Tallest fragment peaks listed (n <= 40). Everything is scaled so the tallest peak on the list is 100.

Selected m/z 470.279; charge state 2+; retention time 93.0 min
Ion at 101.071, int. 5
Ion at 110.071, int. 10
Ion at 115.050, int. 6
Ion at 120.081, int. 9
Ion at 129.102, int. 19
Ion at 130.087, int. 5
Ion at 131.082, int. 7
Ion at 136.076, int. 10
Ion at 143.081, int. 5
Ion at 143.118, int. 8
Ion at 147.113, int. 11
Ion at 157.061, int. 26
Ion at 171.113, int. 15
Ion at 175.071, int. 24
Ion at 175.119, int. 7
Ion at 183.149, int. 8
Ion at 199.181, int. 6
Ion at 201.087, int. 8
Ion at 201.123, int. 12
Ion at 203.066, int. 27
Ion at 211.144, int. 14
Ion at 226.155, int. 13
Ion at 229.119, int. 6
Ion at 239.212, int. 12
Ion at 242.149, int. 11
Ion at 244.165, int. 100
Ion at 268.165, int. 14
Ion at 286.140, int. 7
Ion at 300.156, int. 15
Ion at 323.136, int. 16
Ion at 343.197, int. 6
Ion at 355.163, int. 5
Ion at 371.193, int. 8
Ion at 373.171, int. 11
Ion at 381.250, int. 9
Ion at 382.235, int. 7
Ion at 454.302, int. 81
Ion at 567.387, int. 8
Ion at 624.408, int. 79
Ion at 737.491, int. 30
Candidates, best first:
#1 SDIGIPLPK [0.99]
Mods: none
Molecular formula: C43H74N10O13
Theoretical neutral mass: 938.5437 Da
Backbone bonds with an ion: 6 of 8
From protein: Probable electron transfer flavoprotein-ubiquinone oxidoreductase, mitochondrial (CIR2, Q08822)
Location: 128-136
Taxon: Saccharomyces cerevisiae
Precursor neutral mass: 938.543 Da
Annotation: 129.102 [y1-H2O] | 130.087 [y1-NH3] | 143.118 [internal-IG-CO] | 147.113 [y1] | 171.113 [internal-IG] | 175.071 [a2] | 183.149 [internal-IP-CO] | 201.123 [internal-DI-CO] | 203.066 [b2] | 211.144 [internal-IP] | 226.155 [y2-H2O] | 229.119 [internal-DI] | 244.165 [y2] | 268.165 [internal-GIP] | 286.140 [internal-DIG] | 355.163 [b4-H2O] | 373.171 [b4] | 381.250 [internal-IGIP] | 454.302 [y4] | 567.387 [y5] | 624.408 [y6] | 737.491 [y7]

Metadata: Origin (species): Saccharomyces cerevisiae. Conditions of this sample: material: mitochondria. Enzymatic digestion was performed using trypsin. Measured on Orbitrap Exploris 480.